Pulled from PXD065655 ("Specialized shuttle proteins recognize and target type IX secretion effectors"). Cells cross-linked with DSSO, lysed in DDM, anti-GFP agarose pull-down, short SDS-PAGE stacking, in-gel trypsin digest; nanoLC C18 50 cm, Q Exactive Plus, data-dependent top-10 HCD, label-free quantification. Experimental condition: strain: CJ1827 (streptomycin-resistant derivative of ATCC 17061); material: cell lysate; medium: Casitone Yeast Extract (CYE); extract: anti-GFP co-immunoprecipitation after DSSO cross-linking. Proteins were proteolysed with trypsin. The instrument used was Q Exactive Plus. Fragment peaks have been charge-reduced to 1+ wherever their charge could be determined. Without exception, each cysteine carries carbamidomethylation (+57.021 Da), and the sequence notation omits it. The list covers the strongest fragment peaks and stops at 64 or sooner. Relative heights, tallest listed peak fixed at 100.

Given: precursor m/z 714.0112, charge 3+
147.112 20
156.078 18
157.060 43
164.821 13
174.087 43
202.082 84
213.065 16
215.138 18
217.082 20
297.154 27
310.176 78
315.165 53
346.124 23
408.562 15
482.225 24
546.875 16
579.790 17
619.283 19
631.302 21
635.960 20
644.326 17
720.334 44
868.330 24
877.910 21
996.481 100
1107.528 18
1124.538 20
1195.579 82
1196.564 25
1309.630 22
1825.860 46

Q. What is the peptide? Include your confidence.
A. NSIATSEELAQYITHGDYK
Conf.: 99%

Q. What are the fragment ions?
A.
| m/z | ion |
|---|---|
| 147.112 | y1 |
| 174.087 | a2 |
| 202.082 | b2 |
| 215.138 | int(IT) |
| 217.082 | int(SE) |
| 297.154 | b3-H2O |
| 310.176 | y2 |
| 315.165 | b3 |
| 346.124 | int(SEE) |
| 482.225 | y4 |
| 619.283 | y5 |
| 720.334 | y6 |
| 877.910 | y15^2+ |
| 996.481 | y8 |
| 1124.538 | y9 |
| 1195.579 | y10 |
| 1825.860 | y16 |